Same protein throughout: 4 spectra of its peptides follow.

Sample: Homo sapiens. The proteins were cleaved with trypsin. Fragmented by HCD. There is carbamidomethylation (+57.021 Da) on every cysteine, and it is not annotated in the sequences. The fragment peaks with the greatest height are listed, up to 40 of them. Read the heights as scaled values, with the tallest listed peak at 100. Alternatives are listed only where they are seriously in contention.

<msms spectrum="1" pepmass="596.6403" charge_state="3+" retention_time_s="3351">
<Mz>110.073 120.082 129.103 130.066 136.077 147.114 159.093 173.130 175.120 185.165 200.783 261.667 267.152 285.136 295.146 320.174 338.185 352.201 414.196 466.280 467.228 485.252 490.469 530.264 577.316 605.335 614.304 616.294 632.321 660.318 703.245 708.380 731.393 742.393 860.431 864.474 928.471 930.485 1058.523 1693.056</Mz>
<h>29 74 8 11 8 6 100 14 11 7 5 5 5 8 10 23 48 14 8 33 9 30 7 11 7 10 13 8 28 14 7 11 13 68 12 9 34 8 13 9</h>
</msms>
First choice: SLHFFVEWFEYRK (99%)
Identified fragments: 147.11: y1 +K; 466.28: y3 +YR; 742.39: y5 +FE; 928.47: y6 +W; 338.19: b3 +SLH; 485.25: b4 +F; 632.32: b5 +F; 731.39: b6 +V; 860.43: b7 +E; 129.10: y1-H2O; 577.32: y4-H2O; 320.17: b3-H2O; 614.30: b5-H2O; 173.13: a2; 267.15: internal-FF-CO; 285.14: internal-HF; 295.15: internal-FF; 110.07: H immonium; 120.08: F immonium; 136.08: Y immonium; 159.09: W immonium

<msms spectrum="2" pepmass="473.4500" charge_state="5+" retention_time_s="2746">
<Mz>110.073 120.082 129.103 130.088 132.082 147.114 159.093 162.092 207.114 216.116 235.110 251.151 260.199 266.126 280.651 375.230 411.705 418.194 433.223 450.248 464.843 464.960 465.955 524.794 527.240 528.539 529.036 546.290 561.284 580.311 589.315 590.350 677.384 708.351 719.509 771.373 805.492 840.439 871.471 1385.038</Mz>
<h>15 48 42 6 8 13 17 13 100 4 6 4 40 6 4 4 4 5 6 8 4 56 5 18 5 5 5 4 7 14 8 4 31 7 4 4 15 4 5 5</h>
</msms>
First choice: SFQAIHQFNLEGWKSSKDLK (90%)
Identified fragments: 147.11: y1 +K; 260.20: y2 +L; 375.23: y3 +D; 590.35: y5 +SK; 677.38: y6 +S; 805.49: y7 +K; 524.79: y9²⁺ +GW; 589.32: y10²⁺ +E; 840.44: y14²⁺; 235.11: b2 +SF; 129.10: y1-H2O; 130.09: y1-NH3; 580.31: y10-H2O²⁺; 771.37: b13-NH3²⁺; 207.11: a2; 251.15: internal-IH; 266.13: internal-HQ; 418.19: internal-SSKD; 450.25: internal-QAIH; 527.24: internal-HQFN; 110.07: H immonium; 120.08: F immonium; 159.09: W immonium

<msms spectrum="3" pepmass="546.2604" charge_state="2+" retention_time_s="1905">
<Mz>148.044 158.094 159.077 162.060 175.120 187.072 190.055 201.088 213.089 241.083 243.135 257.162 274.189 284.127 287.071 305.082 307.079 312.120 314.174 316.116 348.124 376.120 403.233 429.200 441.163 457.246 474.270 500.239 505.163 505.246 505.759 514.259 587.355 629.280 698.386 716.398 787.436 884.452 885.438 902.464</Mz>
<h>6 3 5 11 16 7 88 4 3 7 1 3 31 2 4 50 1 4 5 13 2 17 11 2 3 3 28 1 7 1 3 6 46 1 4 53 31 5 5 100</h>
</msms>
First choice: [Acetyl]-M[Oxidation]DAELAEVR (99%)
Identified fragments: 175.12: y1 +R; 274.19: y2 +V; 403.23: y3 +E; 474.27: y4 +A; 587.36: y5 +L; 716.40: y6 +E; 787.44: y7 +A; 902.46: y8 +D; 190.06: b1 +[Acetyl]-M[Oxidation]; 305.08: b2 +D; 376.12: b3 +A; 505.16: b4 +E; 158.09: y1-NH3; 257.16: y2-NH3; 457.25: y4-NH3; 698.39: y6-H2O; 884.45: y8-H2O; 885.44: y8-NH3; 241.08: b2-CH4SO; 287.07: b2-H2O; 312.12: b3-CH4SO; 441.16: b4-CH4SO; 162.06: a1; 348.12: a3; 514.26: parent-CH4SO²⁺; 159.08: internal-DA-CO; 187.07: internal-DA; 201.09: internal-AE; 243.14: internal-EL; 314.17: internal-AEL; 316.12: internal-DAE; 429.20: internal-DAEL

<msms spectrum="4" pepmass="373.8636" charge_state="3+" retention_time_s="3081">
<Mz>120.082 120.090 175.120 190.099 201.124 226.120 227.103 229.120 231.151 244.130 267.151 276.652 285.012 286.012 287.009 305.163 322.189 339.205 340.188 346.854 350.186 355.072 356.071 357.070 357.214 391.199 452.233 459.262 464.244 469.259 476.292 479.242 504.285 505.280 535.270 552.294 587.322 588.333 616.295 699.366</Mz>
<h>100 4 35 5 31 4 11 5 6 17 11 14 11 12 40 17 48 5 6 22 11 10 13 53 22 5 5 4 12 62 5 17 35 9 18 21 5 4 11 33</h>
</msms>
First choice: KDLFM[Oxidation]FFR (99%)
Identified fragments: 175.12: y1 +R; 322.19: y2 +F; 469.26: y3 +F; 616.30: y4 +M[Oxidation]; 244.13: b2 +KD; 357.21: b3 +L; 504.29: b4 +F; 305.16: y2-NH3; 452.23: y3-NH3; 552.29: y4-CH4SO; 699.37: y5-CH4SO; 226.12: b2-H2O; 227.10: b2-NH3; 339.21: b3-H2O; 340.19: b3-NH3; 587.32: b5-CH4SO; 476.29: a4; 201.12: internal-DL-CO; 229.12: internal-DL; 120.08: F immonium

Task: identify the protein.
Centromere protein P (CENPP, Q6IPU0).

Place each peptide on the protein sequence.
MDAELAEVR (1-9), SFQAIHQFNLEGWKSSKDLK (38-57), KDLFMFFR (161-168), SLHFFVEWFEYRK (169-181).

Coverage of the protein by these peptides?
A total of 50 of 288 residues (17%).